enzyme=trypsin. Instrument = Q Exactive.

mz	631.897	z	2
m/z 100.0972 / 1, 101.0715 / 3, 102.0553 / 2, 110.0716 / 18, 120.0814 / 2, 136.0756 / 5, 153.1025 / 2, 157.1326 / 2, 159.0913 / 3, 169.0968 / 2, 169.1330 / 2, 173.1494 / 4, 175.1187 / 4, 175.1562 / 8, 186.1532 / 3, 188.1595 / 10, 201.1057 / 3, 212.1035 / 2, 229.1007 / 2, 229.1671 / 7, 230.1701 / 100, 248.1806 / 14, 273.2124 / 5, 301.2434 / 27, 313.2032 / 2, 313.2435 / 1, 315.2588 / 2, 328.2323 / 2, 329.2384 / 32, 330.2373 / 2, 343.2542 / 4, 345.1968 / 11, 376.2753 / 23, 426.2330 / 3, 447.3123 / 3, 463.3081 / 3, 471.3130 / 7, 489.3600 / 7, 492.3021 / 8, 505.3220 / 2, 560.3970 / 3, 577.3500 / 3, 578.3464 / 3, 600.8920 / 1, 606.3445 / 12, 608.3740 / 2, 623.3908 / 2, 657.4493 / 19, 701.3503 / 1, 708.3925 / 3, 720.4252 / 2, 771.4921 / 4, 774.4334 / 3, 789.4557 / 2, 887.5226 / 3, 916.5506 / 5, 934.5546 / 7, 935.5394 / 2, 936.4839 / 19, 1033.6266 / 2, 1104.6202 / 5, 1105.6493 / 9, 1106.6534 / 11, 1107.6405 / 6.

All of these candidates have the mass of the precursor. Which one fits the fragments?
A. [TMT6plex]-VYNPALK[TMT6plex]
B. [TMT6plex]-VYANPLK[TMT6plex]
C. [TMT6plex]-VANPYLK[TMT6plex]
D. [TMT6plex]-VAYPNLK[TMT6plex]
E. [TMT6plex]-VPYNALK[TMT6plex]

Chosen: A ([TMT6plex]-VYNPALK[TMT6plex]).

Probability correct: 0.99
Marked peaks: 136.0756 imm Y, 230.1701 tag ion, 301.2434 a1, 329.2384 b1, 376.2753 y1, 489.3600 y2, 492.3021 b2, 560.3970 y3, 578.3464 a3, 606.3445 b3, 657.4493 y4, 771.4921 y5, 774.4334 b5, 887.5226 b6, 934.5546 y6